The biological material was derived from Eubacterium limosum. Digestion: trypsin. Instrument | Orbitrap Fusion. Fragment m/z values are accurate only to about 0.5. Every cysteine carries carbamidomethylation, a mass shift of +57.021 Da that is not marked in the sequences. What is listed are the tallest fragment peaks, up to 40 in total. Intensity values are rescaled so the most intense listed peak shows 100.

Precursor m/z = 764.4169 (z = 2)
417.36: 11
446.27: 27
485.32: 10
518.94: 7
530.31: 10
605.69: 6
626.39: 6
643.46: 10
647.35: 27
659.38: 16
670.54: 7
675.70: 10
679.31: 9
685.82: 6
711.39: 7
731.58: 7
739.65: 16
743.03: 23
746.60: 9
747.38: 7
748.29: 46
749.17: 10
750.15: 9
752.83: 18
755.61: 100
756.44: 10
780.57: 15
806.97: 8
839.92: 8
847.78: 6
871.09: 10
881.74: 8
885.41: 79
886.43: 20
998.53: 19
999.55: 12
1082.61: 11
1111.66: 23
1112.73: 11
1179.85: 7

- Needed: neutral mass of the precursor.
  (m/z − 1.00728) × 2 = 1526.819 Da.

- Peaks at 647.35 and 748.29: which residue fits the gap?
  Spacing 100.94 -> threonine (T), residue mass 101.05.

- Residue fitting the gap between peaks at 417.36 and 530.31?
  Between the peaks lies a gap of 112.95, matching leucine or isoleucine (L/I), for which the residue mass is 113.08.

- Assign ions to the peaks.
  446.27 = y4, 647.35 = y6, 748.29 = y7, 885.41 = y8, 998.53 = y9, 1111.66 = y10, 679.31 = y12²⁺, 417.36 = b4, 530.31 = b5, 643.46 = b6, 780.57 = b7, 881.74 = b8, 1082.61 = b10, 1179.85 = b11, 670.54 = y12-H2O²⁺, 626.39 = b6-NH3, 755.61 = p-H2O²⁺, 749.17 = y7 iso1, 886.43 = y8 iso1, 999.55 = y9 iso1, 1112.73 = y10 iso1

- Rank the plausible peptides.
    GLFVLLHTSNPSSR	very strong, 99%

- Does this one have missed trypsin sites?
  The peptide contains none.

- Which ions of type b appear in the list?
  b4, b5, b6, b7, b8, b10 and b11.

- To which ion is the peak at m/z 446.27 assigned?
  The signal at m/z 446.27 is annotated y4: the last 4 residues (PSSR), charge 1+.